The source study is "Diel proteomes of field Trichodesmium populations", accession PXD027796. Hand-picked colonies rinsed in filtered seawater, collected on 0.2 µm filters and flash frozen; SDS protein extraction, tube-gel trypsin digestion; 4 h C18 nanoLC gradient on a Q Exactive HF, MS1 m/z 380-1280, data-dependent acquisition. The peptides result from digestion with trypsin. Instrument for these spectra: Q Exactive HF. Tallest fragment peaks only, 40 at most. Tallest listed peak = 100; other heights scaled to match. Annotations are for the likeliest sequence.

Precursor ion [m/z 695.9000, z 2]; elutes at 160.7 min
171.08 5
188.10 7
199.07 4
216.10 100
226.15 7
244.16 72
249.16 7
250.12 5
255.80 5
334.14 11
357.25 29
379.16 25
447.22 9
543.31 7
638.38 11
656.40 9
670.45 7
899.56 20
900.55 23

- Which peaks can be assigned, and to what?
  244.16 is y2 +PK | 357.25 is y3 +L | 670.45 is y6 +SLL | 899.56 is y8 +TQ | 216.10 is b2 +TN | 379.16 is b3 +Y | 226.15 is y2-H2O | 199.07 is b2-NH3 | 188.10 is a2 | 900.55 is y8 isotope

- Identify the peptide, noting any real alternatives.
  TNYLTQSLLLPK (99%)

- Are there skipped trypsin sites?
  Count: 0.